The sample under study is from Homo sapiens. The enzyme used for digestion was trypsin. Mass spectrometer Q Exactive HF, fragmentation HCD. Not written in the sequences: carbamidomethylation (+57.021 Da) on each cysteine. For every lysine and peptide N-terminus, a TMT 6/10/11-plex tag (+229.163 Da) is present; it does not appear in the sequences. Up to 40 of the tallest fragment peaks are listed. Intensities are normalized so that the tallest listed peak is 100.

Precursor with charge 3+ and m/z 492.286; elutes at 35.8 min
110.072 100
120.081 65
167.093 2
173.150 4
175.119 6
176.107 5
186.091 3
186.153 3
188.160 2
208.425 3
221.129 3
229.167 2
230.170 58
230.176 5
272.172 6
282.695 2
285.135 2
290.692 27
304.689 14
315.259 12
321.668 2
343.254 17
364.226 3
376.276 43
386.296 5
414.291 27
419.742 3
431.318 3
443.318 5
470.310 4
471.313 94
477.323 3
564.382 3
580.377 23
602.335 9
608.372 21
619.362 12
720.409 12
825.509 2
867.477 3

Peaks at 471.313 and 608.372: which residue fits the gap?
Delta = 137.059; match: histidine (H) (residue mass 137.059).

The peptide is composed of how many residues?
The peptide has 9 residues.

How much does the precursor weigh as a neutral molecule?
1473.836 Da [(m/z − 1.00728) × 3].

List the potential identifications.
LAGHFTQDK
Confidence in the match: 99%

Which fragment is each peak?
{"110.072": "imm H", "471.313": "b3", "120.081": "imm F", "230.170": "cleaved tag", "376.276": "y1", "414.291": "b2", "580.377": "a4", "608.372": "b4", "343.254": "b1", "304.689": "b4^2+", "619.362": "y3", "720.409": "y4", "315.259": "a1", "602.335": "y3-NH3", "443.318": "a3", "386.296": "a2", "867.477": "y5", "419.742": "b6-H2O^2+", "285.135": "internal HF"}

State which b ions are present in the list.
b1, b2, b3 and b4.